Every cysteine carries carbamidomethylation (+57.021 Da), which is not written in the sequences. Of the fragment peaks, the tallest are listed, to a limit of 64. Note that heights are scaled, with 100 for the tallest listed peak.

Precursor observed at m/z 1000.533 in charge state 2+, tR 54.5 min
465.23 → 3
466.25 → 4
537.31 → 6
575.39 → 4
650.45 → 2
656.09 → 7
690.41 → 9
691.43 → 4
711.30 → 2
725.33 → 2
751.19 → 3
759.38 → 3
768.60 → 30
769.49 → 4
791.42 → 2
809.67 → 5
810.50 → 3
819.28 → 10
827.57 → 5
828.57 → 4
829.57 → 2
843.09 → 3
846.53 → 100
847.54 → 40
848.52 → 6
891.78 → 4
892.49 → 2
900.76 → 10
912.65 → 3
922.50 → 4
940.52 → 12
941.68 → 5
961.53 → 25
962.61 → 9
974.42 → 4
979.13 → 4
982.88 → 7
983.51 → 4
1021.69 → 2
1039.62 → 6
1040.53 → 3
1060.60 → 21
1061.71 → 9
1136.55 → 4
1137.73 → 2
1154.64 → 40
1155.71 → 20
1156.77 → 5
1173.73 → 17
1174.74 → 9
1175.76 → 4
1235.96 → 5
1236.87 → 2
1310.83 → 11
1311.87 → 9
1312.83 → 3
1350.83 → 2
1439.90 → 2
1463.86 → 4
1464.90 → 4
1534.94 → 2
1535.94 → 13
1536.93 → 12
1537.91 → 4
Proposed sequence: SLYTPQHLVDPVIAGFSR
Chance of being right: 99%
Next best: n/a
Mods: none
Chemical formula: C92H142N24O26
Theoretical neutral mass: 1999.0527 Da
Share of listed intensity explained: 80%
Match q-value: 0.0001
Taxon: Trypanosoma brucei
Order taken from the database: S1-L2, P5-Q6, P11-V12, G15-R18
Fragment ions: b4 (465.23), y4 (466.25), y5 (537.31), y6 (650.45), y12 2+ (656.09), b6 (690.41), b6 13C (691.43), y14 2+ (768.60), y15 2+ (819.28), b7 (827.57), y8 (846.53), y8 13C (847.54), y16 2+ (900.76), a8 (912.65), b8-H2O (922.50), b8 (940.52), b8 13C (941.68), y9 (961.53), y9 13C (962.61), b9-H2O (1021.69), b9 (1039.62), b9 13C (1040.53), y10 (1060.60), y10 13C (1061.71), b10-H2O (1136.55), b10 (1154.64), y11 (1173.73), y11 13C (1174.74), y12 (1310.83), y12 13C (1311.87), b12 (1350.83), b13 (1463.86), b13 13C (1464.90), b14 (1534.94), y14 (1535.94), y14 13C (1536.93)

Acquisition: Sample species: Trypanosoma brucei brucei TREU927. Affinity-purified small subunit assembly intermediate of the Trypanosoma brucei mitochondrial ribosome was analysed by LC-MS/MS to inventory mitoribosomal proteins and maturation factors. The inventory supported a cryo-EM structure. No comparison groups are designed. Sample details: strain: TREU927; material: affinity-purified mitoribosomal small subunit assembly intermediate. Digest: trypsin. Instrument = LTQ Orbitrap Elite. MS2 resolution: low (0.5 m/z tolerance).